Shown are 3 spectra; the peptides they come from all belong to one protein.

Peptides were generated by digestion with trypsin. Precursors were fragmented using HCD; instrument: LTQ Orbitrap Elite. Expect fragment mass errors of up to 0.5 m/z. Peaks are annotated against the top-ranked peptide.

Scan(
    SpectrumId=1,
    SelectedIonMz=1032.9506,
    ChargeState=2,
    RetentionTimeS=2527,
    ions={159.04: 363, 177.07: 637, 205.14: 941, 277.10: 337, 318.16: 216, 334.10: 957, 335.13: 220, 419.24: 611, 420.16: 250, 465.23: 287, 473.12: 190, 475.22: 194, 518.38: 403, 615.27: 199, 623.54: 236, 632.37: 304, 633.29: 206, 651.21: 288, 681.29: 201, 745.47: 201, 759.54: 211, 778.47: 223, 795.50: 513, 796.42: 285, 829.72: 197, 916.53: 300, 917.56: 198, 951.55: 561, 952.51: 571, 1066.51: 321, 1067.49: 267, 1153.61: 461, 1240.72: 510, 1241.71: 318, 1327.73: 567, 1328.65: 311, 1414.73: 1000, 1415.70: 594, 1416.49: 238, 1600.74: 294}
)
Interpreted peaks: y4 at 419.24, y5 at 518.38, y6 at 632.37, y7 at 795.50, y9 at 951.55, y10 at 1066.51, y11 at 1153.61, y12 at 1240.72, y13 at 1327.73, y14 at 1414.73, y15 at 1600.74, b2 at 205.14, b3 at 334.10, b4 at 465.23, b5 at 651.21, y6-NH3 at 615.27, y7-NH3 at 778.47, a2 at 177.07, W immonium at 159.04, y7 iso1 at 796.42, y10 iso1 at 1067.49, y12 iso1 at 1241.71, y13 iso1 at 1328.65, y14 iso1 at 1415.70
Candidate: GFEMWSSSSDGVYNVNGTK
Est. probability: 0.99

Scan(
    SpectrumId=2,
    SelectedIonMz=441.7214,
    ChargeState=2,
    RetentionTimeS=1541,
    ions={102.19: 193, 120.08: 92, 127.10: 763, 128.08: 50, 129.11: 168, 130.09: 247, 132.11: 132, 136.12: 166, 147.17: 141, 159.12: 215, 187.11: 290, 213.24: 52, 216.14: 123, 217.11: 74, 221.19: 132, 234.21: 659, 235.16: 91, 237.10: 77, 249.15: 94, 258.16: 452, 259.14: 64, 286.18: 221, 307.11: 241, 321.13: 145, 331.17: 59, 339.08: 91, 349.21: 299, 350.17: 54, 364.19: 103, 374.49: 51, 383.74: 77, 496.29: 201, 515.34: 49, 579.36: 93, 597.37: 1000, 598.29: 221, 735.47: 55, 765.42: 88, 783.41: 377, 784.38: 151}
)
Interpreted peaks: y1 at 147.17, y2 at 234.21, y3 at 349.21, y4 at 496.29, y5 at 597.37, y6 at 783.41, b2 at 286.18, y1-H2O at 129.11, y1-NH3 at 130.09, y2-H2O at 216.14, y3-H2O at 331.17, y5-H2O at 579.36, y6-H2O at 765.42, a2 at 258.16, F immonium at 120.08, W immonium at 159.12, y3 iso1 at 350.17, y5 iso1 at 598.29, y6 iso1 at 784.38
Candidate: VWTFDSK
Est. probability: 0.99

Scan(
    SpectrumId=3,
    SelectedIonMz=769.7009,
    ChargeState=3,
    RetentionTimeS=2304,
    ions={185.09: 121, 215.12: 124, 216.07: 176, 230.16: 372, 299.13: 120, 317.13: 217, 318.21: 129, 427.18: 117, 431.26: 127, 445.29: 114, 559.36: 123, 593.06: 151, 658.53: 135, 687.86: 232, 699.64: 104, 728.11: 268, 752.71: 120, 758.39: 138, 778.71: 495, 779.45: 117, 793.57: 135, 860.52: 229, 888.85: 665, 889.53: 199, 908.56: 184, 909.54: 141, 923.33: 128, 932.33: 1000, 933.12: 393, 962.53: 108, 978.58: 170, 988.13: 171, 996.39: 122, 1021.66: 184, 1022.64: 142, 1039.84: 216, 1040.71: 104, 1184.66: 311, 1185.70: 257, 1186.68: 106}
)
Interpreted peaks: y3 at 318.21, y4 at 431.26, y5 at 559.36, y7 at 793.57, y8 at 908.56, y9 at 1021.66, y10 at 1184.66, y10 2+ at 593.06, y12 2+ at 699.64, y13 2+ at 728.11, y14 2+ at 778.71, y16 2+ at 888.85, y17 2+ at 932.33, y18 2+ at 996.39, y19 2+ at 1039.84, b2 at 230.16, b3 at 317.13, b4 at 445.29, b3-H2O at 299.13, b4-H2O at 427.18, y9 iso1 at 1022.64, y10 iso1 at 1185.70
Candidate: DNSQSGYTGNVYLDAYKLNGK
Est. probability: 0.99

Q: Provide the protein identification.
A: cellulase (Ccel_0739, B8I7W0, Ruminiclostridium cellulolyticum).

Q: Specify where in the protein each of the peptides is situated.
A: DNSQSGYTGNVYLDAYKLNGK (170-190), VWTFDSK (336-342), GFEMWSSSSDGVYNVNGTK (456-474).

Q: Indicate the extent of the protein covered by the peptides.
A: 7%, that is 47 of 676 residues.